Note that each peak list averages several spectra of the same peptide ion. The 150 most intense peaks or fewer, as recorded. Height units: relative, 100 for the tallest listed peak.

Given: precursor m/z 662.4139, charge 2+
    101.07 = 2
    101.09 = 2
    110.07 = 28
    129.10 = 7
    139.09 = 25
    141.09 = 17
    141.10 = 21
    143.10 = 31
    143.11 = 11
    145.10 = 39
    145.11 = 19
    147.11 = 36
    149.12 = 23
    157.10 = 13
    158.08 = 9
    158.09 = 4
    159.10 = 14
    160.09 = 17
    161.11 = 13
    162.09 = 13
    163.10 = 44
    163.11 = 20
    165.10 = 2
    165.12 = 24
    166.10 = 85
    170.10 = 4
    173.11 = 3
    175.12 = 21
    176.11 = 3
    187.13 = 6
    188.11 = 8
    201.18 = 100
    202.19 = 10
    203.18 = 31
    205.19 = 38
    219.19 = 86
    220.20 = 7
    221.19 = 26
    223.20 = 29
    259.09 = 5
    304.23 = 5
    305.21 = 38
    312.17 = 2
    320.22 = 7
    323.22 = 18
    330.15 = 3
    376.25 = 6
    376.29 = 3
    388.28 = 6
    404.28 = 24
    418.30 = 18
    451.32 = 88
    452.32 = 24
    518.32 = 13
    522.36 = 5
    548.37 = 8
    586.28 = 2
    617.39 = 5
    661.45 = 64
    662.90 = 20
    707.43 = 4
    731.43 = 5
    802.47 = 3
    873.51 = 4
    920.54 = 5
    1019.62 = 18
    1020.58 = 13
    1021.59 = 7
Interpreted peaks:
305.21 → whole tag
376.29 → a1
404.28 → b1
451.32 → y1
452.32 → y1 isotope
518.32 → b2
522.36 → y2
617.39 → b3
707.43 → y4
731.43 → b4
802.47 → b5
873.51 → b6
920.54 → y6
ID: [+304.2054]-VNVNAAK[+304.2054] 90%
Formula: C44[13C]14H102N16[15N]2O16
Backbone bonds with an ion: 6 of 6
Organism: Escherichia coli
Order not fixed by the main ion series: none

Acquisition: This one is from Escherichia coli. Fragmented using HCD.